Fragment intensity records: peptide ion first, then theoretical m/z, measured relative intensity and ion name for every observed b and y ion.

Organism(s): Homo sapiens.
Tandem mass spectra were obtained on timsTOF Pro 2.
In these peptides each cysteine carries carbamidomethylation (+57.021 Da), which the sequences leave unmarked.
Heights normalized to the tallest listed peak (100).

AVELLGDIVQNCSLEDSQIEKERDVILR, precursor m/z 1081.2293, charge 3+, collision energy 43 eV
m/z=300.155 I=65 id=b3
m/z=413.239 I=44 id=b4
m/z=500.355 I=36 id=y4
m/z=526.324 I=45 id=b5
m/z=583.345 I=52 id=b6
m/z=699.907 I=100 id=y11++
m/z=771.484 I=15 id=y6
m/z=811.456 I=83 id=b8
m/z=910.524 I=41 id=b9
m/z=1166.582 I=15 id=y19++
m/z=1216.116 I=20 id=y20++
m/z=1330.171 I=38 id=y22++
m/z=1358.682 I=71 id=y23++
m/z=1371.666 I=30 id=b24++
m/z=1415.224 I=15 id=y24++
m/z=1471.766 I=33 id=y25++

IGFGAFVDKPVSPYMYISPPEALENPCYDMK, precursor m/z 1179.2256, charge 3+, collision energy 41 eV
m/z=393.180 I=74 id=y3
m/z=446.240 I=27 id=b5
m/z=566.313 I=61 id=b11++
m/z=593.308 I=57 id=b6
m/z=692.377 I=68 id=b7
m/z=782.345 I=55 id=y13++
m/z=805.408 I=13 id=b15++
m/z=807.404 I=30 id=b8
m/z=813.327 I=68 id=y6
m/z=825.861 I=77 id=y14++
m/z=886.939 I=13 id=b16++
m/z=927.370 I=12 id=y7
m/z=935.499 I=29 id=b9
m/z=943.482 I=74 id=b17++
m/z=963.934 I=44 id=y16++
m/z=986.997 I=100 id=b18++
m/z=1032.551 I=12 id=b10
m/z=1035.524 I=26 id=b19++
m/z=1056.412 I=38 id=y8
m/z=1131.620 I=32 id=b11
m/z=1148.572 I=45 id=b21++
m/z=1169.497 I=37 id=y9
m/z=1184.090 I=25 id=b22++
m/z=1240.534 I=45 id=y10
m/z=1240.632 I=33 id=b23++
m/z=1301.089 I=27 id=y22++
m/z=1305.153 I=63 id=b24++
m/z=1362.175 I=12 id=b25++
m/z=1422.650 I=69 id=y24++
m/z=1466.629 I=32 id=y12
m/z=1563.682 I=80 id=y13
m/z=1650.714 I=37 id=y14

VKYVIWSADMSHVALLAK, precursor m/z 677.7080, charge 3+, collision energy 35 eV
m/z=391.234 I=47 id=b3
m/z=419.761 I=100 id=y8++
m/z=485.281 I=83 id=y9++
m/z=490.302 I=42 id=b4
m/z=515.355 I=28 id=y5
m/z=542.795 I=60 id=y10++
m/z=578.313 I=62 id=y11++
m/z=614.424 I=67 id=y6
m/z=621.829 I=65 id=y12++
m/z=751.482 I=13 id=y7
m/z=771.411 I=13 id=y14++
m/z=794.403 I=18 id=b14++
m/z=820.945 I=65 id=y15++
m/z=838.515 I=35 id=y8
m/z=907.487 I=42 id=b16++
m/z=1155.619 I=63 id=y11
m/z=1193.602 I=14 id=b10
m/z=1242.651 I=28 id=y12

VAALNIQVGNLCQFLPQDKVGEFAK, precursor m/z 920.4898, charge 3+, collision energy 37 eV
m/z=242.150 I=20 id=b3
m/z=365.218 I=89 id=y3
m/z=469.277 I=67 id=b5
m/z=494.261 I=49 id=y4
m/z=551.282 I=20 id=y5
m/z=559.796 I=18 id=y10++
m/z=582.361 I=73 id=b6
m/z=710.420 I=40 id=b7
m/z=975.991 I=98 id=y17++
m/z=1089.554 I=100 id=y19++
m/z=1118.584 I=87 id=y10
m/z=1146.096 I=64 id=y20++
m/z=1203.118 I=93 id=y21++
m/z=1330.697 I=85 id=y24++

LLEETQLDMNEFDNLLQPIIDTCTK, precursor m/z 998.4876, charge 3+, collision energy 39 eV
m/z=356.218 I=90 id=b3
m/z=474.247 I=100 id=y8++
m/z=538.276 I=93 id=y9++
m/z=624.266 I=76 id=y5
m/z=947.487 I=83 id=y8
m/z=1075.545 I=34 id=y9
m/z=1188.629 I=97 id=y10
m/z=1316.604 I=79 id=b11
m/z=1415.756 I=34 id=y12

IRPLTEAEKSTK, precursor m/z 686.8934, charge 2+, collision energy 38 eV
m/z=270.192 I=43 id=b2
m/z=710.420 I=100 id=b6
m/z=1038.594 I=43 id=b9
m/z=1103.594 I=47 id=y10
m/z=1125.626 I=47 id=b10

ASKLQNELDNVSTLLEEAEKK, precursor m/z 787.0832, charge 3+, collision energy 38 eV
m/z=287.171 I=27 id=b3
m/z=367.190 I=76 id=y6++
m/z=386.203 I=56 id=b7++
m/z=400.255 I=30 id=b4
m/z=442.745 I=13 id=b8++
m/z=475.287 I=56 id=y4
m/z=480.274 I=13 id=y8++
m/z=500.259 I=12 id=b9++
m/z=528.314 I=60 id=b5
m/z=530.798 I=33 id=y9++
m/z=557.280 I=58 id=b10++
m/z=574.314 I=26 id=y10++
m/z=604.330 I=19 id=y5
m/z=606.815 I=38 id=b11++
m/z=623.848 I=18 id=y11++
m/z=642.357 I=57 id=b6
m/z=650.331 I=51 id=b12++
m/z=733.373 I=48 id=y6
m/z=738.383 I=100 id=y13++
m/z=757.396 I=12 id=b14++
m/z=771.400 I=12 id=b7
m/z=794.925 I=64 id=y14++
m/z=846.457 I=14 id=y7
m/z=878.460 I=38 id=b16++
m/z=884.484 I=13 id=b8
m/z=959.541 I=29 id=y8
m/z=999.511 I=13 id=b9
m/z=1037.039 I=50 id=y18++
m/z=1060.589 I=14 id=y9
m/z=1107.068 I=57 id=b20++
m/z=1113.553 I=38 id=b10
m/z=1147.620 I=87 id=y10
m/z=1212.622 I=36 id=b11
m/z=1400.702 I=31 id=b13

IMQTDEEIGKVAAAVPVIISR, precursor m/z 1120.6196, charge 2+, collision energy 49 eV
m/z=375.235 I=49 id=y3
m/z=488.319 I=45 id=y4
m/z=684.440 I=100 id=y6
m/z=996.620 I=20 id=y10
m/z=1223.783 I=55 id=y12
m/z=1244.619 I=88 id=b11